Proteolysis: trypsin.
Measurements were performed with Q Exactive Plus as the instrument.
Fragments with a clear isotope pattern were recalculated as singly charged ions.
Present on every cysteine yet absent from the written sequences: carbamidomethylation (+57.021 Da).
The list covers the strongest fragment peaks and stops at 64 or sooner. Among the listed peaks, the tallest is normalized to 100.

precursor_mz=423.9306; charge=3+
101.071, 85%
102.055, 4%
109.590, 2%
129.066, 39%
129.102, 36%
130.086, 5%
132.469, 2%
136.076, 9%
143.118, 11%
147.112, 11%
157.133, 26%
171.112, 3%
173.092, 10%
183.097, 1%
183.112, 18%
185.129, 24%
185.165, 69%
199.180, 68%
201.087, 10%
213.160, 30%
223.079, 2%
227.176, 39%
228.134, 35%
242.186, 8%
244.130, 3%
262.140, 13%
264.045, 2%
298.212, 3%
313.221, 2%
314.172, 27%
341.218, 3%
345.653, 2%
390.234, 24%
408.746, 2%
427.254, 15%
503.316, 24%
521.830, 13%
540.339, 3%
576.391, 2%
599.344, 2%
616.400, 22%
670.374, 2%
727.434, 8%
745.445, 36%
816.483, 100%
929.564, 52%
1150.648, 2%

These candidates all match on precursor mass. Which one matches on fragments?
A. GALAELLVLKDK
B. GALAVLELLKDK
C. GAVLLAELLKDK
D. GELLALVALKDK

C, peptide GAVLLAELLKDK.

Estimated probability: 0.99
Fragment assignments: 816.483 y7, 101.071 a2, 185.165 int. VL-CO, 199.180 int. LL-CO, 929.564 y8, 227.176 int. LL, 129.066 b2, 745.445 y6, 129.102 y1-H2O, 228.134 b3, 213.160 int. VL, 314.172 int. LAE, 157.133 int. LA-CO, 503.316 y4, 185.129 int. LA, 390.234 y3, 616.400 y5, 427.254 int. LLAE, 262.140 y2, 521.830 y9 2+, 147.112 y1, 143.118 int. AV-CO, 173.092 int. AE-CO, 201.087 int. AE, 242.186 int. LK, 727.434 y6-H2O, 130.086 y1-NH3, 102.055 imm. E, 298.212 int. LLA, 171.112 int. AV, 341.218 b4, 244.130 y2-H2O, 408.746 y7 2+, 313.221 a4